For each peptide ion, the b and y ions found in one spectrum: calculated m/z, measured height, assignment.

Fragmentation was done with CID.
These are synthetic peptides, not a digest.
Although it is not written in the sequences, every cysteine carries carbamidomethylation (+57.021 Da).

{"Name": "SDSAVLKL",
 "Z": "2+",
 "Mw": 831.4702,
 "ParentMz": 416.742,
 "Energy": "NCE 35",
 "Mz": [132.102, 203.066, 260.197, 272.197, 290.098, 315.713, 351.195, 361.135, 373.281, 460.204, 472.349, 543.386, 573.288, 630.419, 701.383, 745.445],
 "int": [36, 48, 49, 5, 11, 18, 85, 16, 61, 35, 55, 26, 65, 100, 88, 1],
 "ann": ["y1", "b2", "y2", "y5^2", "b3", "y6^2", "b7^2", "b4", "y3", "b5", "y4", "y5", "b6", "y6", "b7", "y7"]}

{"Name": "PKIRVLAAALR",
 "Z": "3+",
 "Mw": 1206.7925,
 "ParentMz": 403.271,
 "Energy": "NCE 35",
 "Mz": [175.119, 226.155, 248.174, 288.203, 297.708, 339.239, 354.250, 359.240, 389.769, 425.287, 430.277, 435.288, 460.806, 491.830, 501.314, 517.348, 555.877, 614.398, 713.467],
 "int": [3, 4, 2, 2, 1, 1, 11, 5, 6, 3, 8, 4, 2, 100, 11, 2, 35, 1, 1],
 "ann": ["y1", "b2", "b4^2", "y2", "b5^2", "b3", "b6^2", "y3", "b7^2", "b8^2", "y4", "y8^2", "b9^2", "y9^2", "y5", "b10^2", "y10^2", "y6", "y7"]}

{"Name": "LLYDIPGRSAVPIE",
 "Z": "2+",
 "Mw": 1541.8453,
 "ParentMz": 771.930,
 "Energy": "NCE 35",
 "Mz": [358.197, 457.266, 505.266, 593.335, 615.335, 618.350, 641.861, 658.846, 698.403, 715.403, 828.457, 925.510, 928.525, 1038.594, 1086.594, 1153.621, 1185.663],
 "int": [41, 3, 4, 2, 1, 14, 4, 4, 9, 10, 1, 40, 3, 1, 4, 2, 100],
 "ann": ["y3", "y4", "b4", "b11^2", "y6", "b5", "b12^2", "y12^2", "b13^2", "b6", "y8", "y9", "b8", "y10", "b10", "y11", "b11"]}

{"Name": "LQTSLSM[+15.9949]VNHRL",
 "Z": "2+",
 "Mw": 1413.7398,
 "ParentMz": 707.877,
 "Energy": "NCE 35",
 "Mz": [242.150, 288.203, 343.198, 425.262, 536.782, 539.305, 543.314, 564.279, 587.306, 638.373, 642.330, 651.335, 785.409, 872.441, 985.525, 1072.557, 1127.551, 1173.604],
 "int": [12, 12, 19, 25, 12, 44, 6, 38, 100, 19, 88, 81, 19, 56, 19, 25, 12, 44],
 "ann": ["b2", "y2", "b3", "y3", "y9^2", "y4", "b5", "b10^2", "y10^2", "y5", "b11^2", "y11^2", "y6", "y7", "y8", "y9", "b10", "y10"]}

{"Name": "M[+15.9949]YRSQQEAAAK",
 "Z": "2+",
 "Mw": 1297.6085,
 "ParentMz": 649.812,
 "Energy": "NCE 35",
 "Mz": [218.150, 289.187, 360.224, 470.203, 489.267, 505.722, 541.240, 576.294, 617.325, 832.416, 939.399, 1010.436, 1081.473, 1152.510],
 "int": [33, 33, 67, 33, 17, 100, 83, 33, 33, 33, 83, 50, 83, 83],
 "ann": ["y2", "y3", "y4", "b7^2", "y5", "b8^2", "b9^2", "y10^2", "y6", "y8", "b7", "b8", "b9", "b10"]}

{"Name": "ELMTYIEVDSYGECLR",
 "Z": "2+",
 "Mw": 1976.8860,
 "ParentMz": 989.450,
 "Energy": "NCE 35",
 "Mz": [374.174, 448.234, 475.222, 500.214, 549.748, 577.276, 634.298, 638.285, 751.370, 752.343, 797.361, 802.867, 868.387, 880.412, 884.393, 979.480, 999.420, 1094.507, 1098.488, 1181.539, 1227.531, 1340.615, 1344.603, 1401.624, 1503.678, 1530.667, 1604.726, 1735.767, 1803.782],
 "int": [13, 20, 7, 7, 3, 17, 57, 10, 23, 13, 23, 10, 17, 23, 47, 100, 73, 23, 43, 20, 63, 60, 10, 10, 10, 10, 13, 3, 10],
 "ann": ["b3", "y3", "b4", "y8^2", "y9^2", "y4", "y5", "b5", "b6", "y12^2", "y6", "y13^2", "y14^2", "b7", "y7", "b8", "y8", "b9", "y9", "b10", "y10", "y11", "b11", "b12", "y12", "b13", "y13", "y14", "b15"]}

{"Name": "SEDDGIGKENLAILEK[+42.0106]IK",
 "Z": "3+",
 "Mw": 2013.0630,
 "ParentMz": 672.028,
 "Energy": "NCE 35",
 "Mz": [217.082, 260.197, 332.109, 336.718, 393.260, 401.682, 428.779, 430.302, 447.136, 485.321, 504.157, 523.225, 542.342, 559.345, 579.767, 606.864, 615.286, 617.241, 699.422, 728.370, 755.964, 784.475, 785.513, 792.891, 802.358, 841.988, 856.550, 877.944, 899.501, 931.400, 934.486, 969.634, 1045.443, 1083.677, 1158.527, 1212.720, 1229.564, 1342.649],
 "int": [3, 5, 3, 3, 12, 2, 5, 28, 4, 3, 2, 3, 12, 70, 33, 28, 75, 19, 39, 39, 5, 14, 100, 17, 7, 10, 49, 14, 43, 4, 40, 2, 5, 1, 8, 3, 16, 3],
 "ann": ["b2", "y2", "b3", "y5^2", "y6^2", "b8^2", "y7^2", "y3", "b4", "y8^2", "b5", "b10^2", "y9^2", "y4", "b11^2", "y10^2", "b12^2", "b6", "y12^2", "b14^2", "y13^2", "y14^2", "y6", "b15^2", "b8", "y15^2", "y7", "b16^2", "y16^2", "b9", "b17^2", "y8", "b10", "y9", "b11", "y10", "b12", "b13"]}

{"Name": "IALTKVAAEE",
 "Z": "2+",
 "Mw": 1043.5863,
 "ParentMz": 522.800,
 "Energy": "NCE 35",
 "Mz": [148.060, 185.128, 277.103, 298.213, 313.715, 348.140, 349.234, 399.260, 419.177, 430.740, 449.274, 466.258, 626.424, 646.341, 697.461, 747.388, 768.498, 860.472, 897.540, 931.509],
 "int": [2, 22, 8, 9, 4, 17, 3, 13, 8, 27, 11, 2, 9, 18, 40, 44, 24, 100, 27, 14],
 "ann": ["y1", "b2", "y2", "b3", "b6^2", "y3", "b7^2", "b4", "y4", "y8^2", "b9^2", "y9^2", "b6", "y6", "b7", "y7", "b8", "y8", "b9", "y9"]}

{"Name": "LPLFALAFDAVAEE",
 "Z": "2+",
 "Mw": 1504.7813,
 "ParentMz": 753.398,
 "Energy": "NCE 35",
 "Mz": [277.103, 324.228, 348.140, 447.209, 471.297, 518.246, 542.334, 633.273, 655.418, 726.455, 780.341, 851.378, 873.523, 964.462, 988.550, 1059.587, 1158.656, 1182.568, 1229.693, 1358.735],
 "int": [15, 12, 19, 12, 8, 8, 15, 38, 35, 38, 19, 42, 35, 15, 8, 27, 100, 8, 54, 31],
 "ann": ["y2", "b3", "y3", "y4", "b4", "y5", "b5", "y6", "b6", "b7", "y7", "y8", "b8", "y9", "b9", "b10", "b11", "y11", "b12", "b13"]}

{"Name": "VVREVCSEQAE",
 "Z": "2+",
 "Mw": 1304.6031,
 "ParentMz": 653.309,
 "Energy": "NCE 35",
 "Mz": [219.098, 347.156, 355.245, 476.199, 480.234, 484.288, 544.264, 554.240, 563.231, 579.782, 583.356, 603.775, 723.261, 743.387, 822.330, 830.419, 951.372, 959.461, 1087.520, 1107.474, 1158.557],
 "int": [7, 7, 7, 4, 6, 3, 25, 2, 12, 100, 29, 2, 19, 28, 5, 9, 6, 24, 36, 6, 6],
 "ann": ["y2", "y3", "b3", "y4", "b8^2", "b4", "b9^2", "y9^2", "y5", "b10^2", "b5", "y10^2", "y6", "b6", "y7", "b7", "y8", "b8", "b9", "y9", "b10"]}

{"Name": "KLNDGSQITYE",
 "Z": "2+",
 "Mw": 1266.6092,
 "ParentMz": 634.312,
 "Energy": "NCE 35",
 "Mz": [242.186, 264.642, 311.124, 356.229, 372.188, 412.171, 428.730, 471.256, 479.254, 525.255, 528.278, 560.785, 615.310, 653.314, 740.346, 743.368, 797.368, 856.452, 912.395, 957.500, 1026.438, 1120.563, 1139.521],
 "int": [3, 26, 78, 5, 1, 47, 3, 16, 14, 16, 5, 32, 17, 8, 3, 17, 5, 96, 6, 100, 5, 34, 6],
 "ann": ["b2", "b5^2", "y2", "b3", "b7^2", "y3", "b8^2", "b4", "b9^2", "y4", "b5", "b10^2", "b6", "y5", "y6", "b7", "y7", "b8", "y8", "b9", "y9", "b10", "y10"]}

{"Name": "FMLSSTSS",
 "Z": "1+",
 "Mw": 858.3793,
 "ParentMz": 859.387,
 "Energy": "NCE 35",
 "Mz": [279.116, 294.130, 381.162, 392.200, 468.194, 479.232, 566.264, 581.278, 667.312, 712.318, 754.344],
 "int": [4, 2, 3, 9, 19, 26, 24, 40, 61, 2, 100],
 "ann": ["b2", "y3", "y4", "b3", "y5", "b4", "b5", "y6", "b6", "y7", "b7"]}

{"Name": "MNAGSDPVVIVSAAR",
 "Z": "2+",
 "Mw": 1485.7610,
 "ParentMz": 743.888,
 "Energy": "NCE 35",
 "Mz": [246.091, 317.128, 374.149, 404.225, 407.761, 456.287, 461.181, 503.294, 576.208, 616.378, 621.346, 678.367, 715.446, 772.329, 814.515, 871.398, 911.567, 984.482, 1026.594, 1083.550, 1113.626, 1170.648, 1241.620, 1312.657],
 "int": [8, 11, 3, 21, 1, 3, 4, 28, 32, 37, 23, 9, 20, 4, 3, 11, 100, 10, 29, 9, 14, 25, 17, 1],
 "ann": ["b2", "b3", "b4", "y4", "y8^2", "y9^2", "b5", "y5", "b6", "y6", "y13^2", "y14^2", "y7", "b8", "y8", "b9", "y9", "b10", "y10", "b11", "y11", "y12", "b13", "b14"]}

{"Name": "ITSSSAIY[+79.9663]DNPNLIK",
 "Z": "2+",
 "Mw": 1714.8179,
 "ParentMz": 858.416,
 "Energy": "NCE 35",
 "Mz": [260.197, 373.281, 389.203, 476.235, 487.324, 528.742, 547.272, 584.377, 585.284, 620.802, 660.356, 664.318, 698.420, 707.834, 751.350, 801.874, 813.446, 903.386, 1018.413, 1056.476, 1132.456, 1169.560, 1229.509, 1240.597, 1327.629, 1343.552, 1414.661, 1456.636, 1501.693, 1569.720],
 "int": [3, 4, 3, 4, 3, 1, 13, 33, 15, 6, 12, 7, 22, 8, 31, 8, 27, 7, 13, 100, 12, 62, 1, 38, 17, 3, 6, 11, 5, 9],
 "ann": ["y2", "y3", "b4", "b5", "y4", "y8^2", "b6", "y5", "y9^2", "y10^2", "b7", "y11^2", "y6", "y12^2", "y13^2", "y14^2", "y7", "b8", "b9", "y8", "b10", "y9", "b11", "y10", "y11", "b12", "y12", "b13", "y13", "b14"]}